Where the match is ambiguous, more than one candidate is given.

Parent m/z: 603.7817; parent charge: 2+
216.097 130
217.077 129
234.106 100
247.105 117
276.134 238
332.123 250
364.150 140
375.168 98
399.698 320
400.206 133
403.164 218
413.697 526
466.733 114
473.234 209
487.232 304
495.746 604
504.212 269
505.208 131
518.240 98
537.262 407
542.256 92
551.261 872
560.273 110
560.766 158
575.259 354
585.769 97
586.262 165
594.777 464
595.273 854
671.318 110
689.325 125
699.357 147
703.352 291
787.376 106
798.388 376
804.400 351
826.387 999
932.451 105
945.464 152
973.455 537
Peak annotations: 216.097 = y2-H2O | 234.106 = y2 | 247.105 = a2 | 276.134 = FQ internal | 332.123 = b3 | 364.150 = y3-NH3 | 375.168 = a4 | 403.164 = b4 | 413.697 = b8²⁺ | 466.733 = y9²⁺ | 487.232 = b9²⁺ | 504.212 = b5 | 518.240 = y4 | 542.256 = b10-H2O²⁺ | 551.261 = b10²⁺ | 575.259 = y5 | 594.777 = parent-H2O²⁺ | 595.273 = parent-NH3²⁺ | 671.318 = b7-H2O | 689.325 = b7 | 703.352 = y6 | 787.376 = y7-NH3 | 798.388 = a8 | 804.400 = y7 | 826.387 = b8 | 932.451 = y9 | 945.464 = a9 | 973.455 = b9
Sequences that fit:
- (pyro)-QYGATKGHFQS, 99%
PTMs: cyclisation to pyroglutamate on the N-terminus
Theoretical neutral mass: 1205.5465 Da
Backbone bonds with an ion: 9 of 10
Precursor neutral mass: 1205.549 Da
Order taken from the database: Q1-Y2

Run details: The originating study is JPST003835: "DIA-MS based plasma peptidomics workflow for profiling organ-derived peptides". The sample was sourced from Mus musculus. No protease digestion was performed before the peptides were measured. Mass spectrometer used: timsTOF HT.